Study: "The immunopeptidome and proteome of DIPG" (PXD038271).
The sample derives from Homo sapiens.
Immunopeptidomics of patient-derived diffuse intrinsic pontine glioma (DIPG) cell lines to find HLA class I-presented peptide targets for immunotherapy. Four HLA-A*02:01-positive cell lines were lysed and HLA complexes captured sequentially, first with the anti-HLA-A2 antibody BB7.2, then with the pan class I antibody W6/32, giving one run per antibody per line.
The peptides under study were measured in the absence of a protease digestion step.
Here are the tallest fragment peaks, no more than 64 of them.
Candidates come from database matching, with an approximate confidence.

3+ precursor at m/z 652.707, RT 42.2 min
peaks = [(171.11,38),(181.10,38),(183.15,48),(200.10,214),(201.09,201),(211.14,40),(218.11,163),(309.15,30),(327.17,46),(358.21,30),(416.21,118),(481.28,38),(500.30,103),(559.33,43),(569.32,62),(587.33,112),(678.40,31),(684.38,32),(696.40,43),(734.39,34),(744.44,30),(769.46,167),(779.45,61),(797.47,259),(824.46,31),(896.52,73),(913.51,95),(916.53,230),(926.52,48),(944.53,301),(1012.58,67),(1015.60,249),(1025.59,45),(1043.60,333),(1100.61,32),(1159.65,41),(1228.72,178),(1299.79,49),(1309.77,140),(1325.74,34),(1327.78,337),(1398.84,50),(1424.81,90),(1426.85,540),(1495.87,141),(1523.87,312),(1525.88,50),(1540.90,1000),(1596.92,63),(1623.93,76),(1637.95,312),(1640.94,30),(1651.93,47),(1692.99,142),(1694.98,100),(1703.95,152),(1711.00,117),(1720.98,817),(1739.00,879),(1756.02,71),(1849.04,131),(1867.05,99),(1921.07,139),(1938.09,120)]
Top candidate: RNTKSPLFVGKVVNPTQA
Certainty: almost certain, 99%
Modified residues: none
Chemical formula: C87H146N26O25
Share of listed intensity explained: 81%
Bond coverage: 14 of 17
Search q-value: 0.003
Protein: Alpha-1-antiproteinase (SERPINA1, P34955)
Observed mass: 1955.099 Da
Residues whose order the peaks leave open: R1-K4
Interpreted peaks:
- int(PL-CO), 183.15
- y2-H2O+, 200.10
- y2-NH3+, 201.09
- int(PL), 211.14
- y2+, 218.11
- int(PTQ-H2O), 309.15
- int(PTQ), 327.17
- int(PLF), 358.21
- y4+, 416.21
- b4+, 500.30
- a5+, 559.33
- b5-H2O+, 569.32
- b5+, 587.33
- b6+, 684.38
- b7-H2O+, 779.45
- b7+, 797.47
- y9+, 913.51
- a8+, 916.53
- b8-H2O+, 926.52
- b8+, 944.53
- y10+, 1012.58
- a9+, 1015.60
- b9-H2O+, 1025.59
- b9+, 1043.60
- b10+, 1100.61
- y11+, 1159.65
- b11+, 1228.72
- a12+, 1299.79
- b12-H2O+, 1309.77
- b12+, 1327.78
- b13+, 1426.85
- b14-NH3+, 1523.87
- b14+, 1540.90
- b15+, 1637.95
- a16+, 1711.00
- b16-H2O+, 1720.98
- b16+, 1739.00
- b17-H2O+, 1849.04
- b17+, 1867.05